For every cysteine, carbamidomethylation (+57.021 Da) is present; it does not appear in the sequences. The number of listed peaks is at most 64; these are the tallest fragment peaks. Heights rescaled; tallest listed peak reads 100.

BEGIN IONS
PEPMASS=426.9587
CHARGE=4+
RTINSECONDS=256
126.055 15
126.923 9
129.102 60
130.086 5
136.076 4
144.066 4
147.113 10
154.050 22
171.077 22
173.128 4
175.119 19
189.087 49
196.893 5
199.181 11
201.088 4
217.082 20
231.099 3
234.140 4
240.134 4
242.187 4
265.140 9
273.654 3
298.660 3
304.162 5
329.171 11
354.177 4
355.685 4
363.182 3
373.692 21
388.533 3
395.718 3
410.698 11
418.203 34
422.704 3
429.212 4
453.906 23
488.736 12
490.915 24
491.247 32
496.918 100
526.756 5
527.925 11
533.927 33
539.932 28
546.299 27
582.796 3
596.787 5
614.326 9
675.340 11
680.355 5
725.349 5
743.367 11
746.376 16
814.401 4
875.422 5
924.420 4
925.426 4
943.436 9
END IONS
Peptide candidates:
  SEENRITEAEKNER	almost certain, 99%
Modified residues: none; Intensity explained: 53%; Bond coverage: 11 of 13; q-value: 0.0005; Neutral mass: 1703.806 Da; Residues whose order the peaks leave open: N4-I6
Ion assignments: 175.119 (y1) | 304.162 (y2) | 418.203 (y3) | 546.299 (y4) | 273.654 (y4^2) | 675.340 (y5) | 746.376 (y6) | 373.692 (y6^2) | 875.422 (y7) | 488.736 (y8^2) | 680.355 (y11^2) | 453.906 (y11^3) | 496.918 (y12^3) | 539.932 (y13^3) | 217.082 (b2) | 265.140 (y4-17^2) | 329.171 (y5-18^2) | 429.212 (y7-18^2) | 614.326 (y10-18^2) | 189.087 (a2) | 422.704 (parent-17^4) | 201.088 (int(EA)) | 231.099 (int(TE))

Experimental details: Proteins were cut into peptides with trypsin. Fragmented by HCD.